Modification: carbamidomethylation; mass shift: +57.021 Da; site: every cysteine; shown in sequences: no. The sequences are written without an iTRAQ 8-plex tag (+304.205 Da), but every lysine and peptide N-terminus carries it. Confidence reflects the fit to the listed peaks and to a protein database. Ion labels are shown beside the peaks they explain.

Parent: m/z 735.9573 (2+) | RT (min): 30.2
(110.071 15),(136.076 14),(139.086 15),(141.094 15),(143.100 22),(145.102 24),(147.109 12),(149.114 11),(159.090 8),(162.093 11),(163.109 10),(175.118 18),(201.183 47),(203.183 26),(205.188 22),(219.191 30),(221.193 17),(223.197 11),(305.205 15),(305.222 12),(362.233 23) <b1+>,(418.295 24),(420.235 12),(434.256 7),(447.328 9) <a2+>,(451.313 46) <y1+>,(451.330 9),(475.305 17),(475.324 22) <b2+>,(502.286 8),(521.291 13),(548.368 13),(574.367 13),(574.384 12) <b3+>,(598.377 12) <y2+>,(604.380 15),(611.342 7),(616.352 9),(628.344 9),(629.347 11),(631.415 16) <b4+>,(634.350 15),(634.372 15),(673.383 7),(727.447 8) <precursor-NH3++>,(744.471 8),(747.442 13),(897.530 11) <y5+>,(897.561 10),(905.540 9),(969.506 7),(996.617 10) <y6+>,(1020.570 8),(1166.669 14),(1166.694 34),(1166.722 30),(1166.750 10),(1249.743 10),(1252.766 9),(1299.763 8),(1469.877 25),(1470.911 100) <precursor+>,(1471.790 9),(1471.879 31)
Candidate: GLVGIEFK, near certain
Modifications: only the fixed ones; Error: -4.5 ppm; Backbone bonds with an ion: 6 of 7; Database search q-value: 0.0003; Organism: Felis catus

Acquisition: Organism(s): Felis catus. Experimental condition: time: 7 days post-infection. The proteins had been digested by trypsin. Data acquired on TripleTOF 5600.